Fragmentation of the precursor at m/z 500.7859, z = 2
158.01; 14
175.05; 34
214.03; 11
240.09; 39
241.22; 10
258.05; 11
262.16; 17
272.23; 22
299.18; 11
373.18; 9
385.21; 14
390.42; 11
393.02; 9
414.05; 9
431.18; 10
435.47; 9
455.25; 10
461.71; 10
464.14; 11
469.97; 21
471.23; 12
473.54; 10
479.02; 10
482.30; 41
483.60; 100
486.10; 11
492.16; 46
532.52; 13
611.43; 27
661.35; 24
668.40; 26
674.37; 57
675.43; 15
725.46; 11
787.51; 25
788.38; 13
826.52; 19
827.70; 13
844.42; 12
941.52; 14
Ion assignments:
674.37 → y8
492.16 → parent-H2O++
175.05 → y1
611.43 → b6
668.40 → b7
787.51 → y9
826.52 → b9
675.43 → y8 M+1
788.38 → y9 M+1
725.46 → b8
299.18 → a2
214.03 → b1
373.18 → y4-NH3
Best candidate: (cam)-RLGGGLGGTR
Probability correct: 0.80
Neutral mass: 999.557 Da

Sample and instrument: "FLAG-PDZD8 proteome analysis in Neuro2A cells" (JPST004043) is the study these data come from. The sample under study is from Mus musculus. Experimental condition: strain: Neuro2A; material: anti-FLAG immunoprecipitate from whole cell extract; extract: anti-FLAG affinity purification, SDS-PAGE. Proteolysis was carried out with trypsin. Instrument = LTQ Orbitrap. MS2 resolution: low (0.5 m/z tolerance).